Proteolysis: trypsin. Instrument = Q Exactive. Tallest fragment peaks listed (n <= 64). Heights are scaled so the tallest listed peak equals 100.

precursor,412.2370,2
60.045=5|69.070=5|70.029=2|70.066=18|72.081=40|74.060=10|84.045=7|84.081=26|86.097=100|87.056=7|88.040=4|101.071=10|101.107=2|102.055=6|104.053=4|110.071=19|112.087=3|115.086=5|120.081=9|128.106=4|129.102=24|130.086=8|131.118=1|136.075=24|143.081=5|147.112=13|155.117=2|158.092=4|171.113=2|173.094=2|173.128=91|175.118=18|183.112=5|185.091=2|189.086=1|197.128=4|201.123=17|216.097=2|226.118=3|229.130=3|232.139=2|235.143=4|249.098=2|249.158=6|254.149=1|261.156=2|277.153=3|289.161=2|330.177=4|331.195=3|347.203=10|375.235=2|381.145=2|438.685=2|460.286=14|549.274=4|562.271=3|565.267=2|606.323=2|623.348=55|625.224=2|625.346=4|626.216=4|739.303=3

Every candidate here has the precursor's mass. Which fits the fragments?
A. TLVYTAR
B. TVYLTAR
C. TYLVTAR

Selected: B, TVYLTAR. The number of matched b and y ions is 2 for A, 5 for B and 2 for C.

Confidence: near certain
Assignments: y1 at 175.118, y3 at 347.203, y4 at 460.286, y5 at 623.348, b2 at 201.123, y1-NH3 at 158.092, y2-NH3 at 229.130, y3-NH3 at 330.177, y5-NH3 at 606.323, b2-H2O at 183.112, a1 at 74.060, a2 at 173.128, internal YL-CO at 249.158, internal YL at 277.153, immonium V at 72.081, immonium L/I at 86.097, immonium R-NH3 at 112.087, immonium Y at 136.075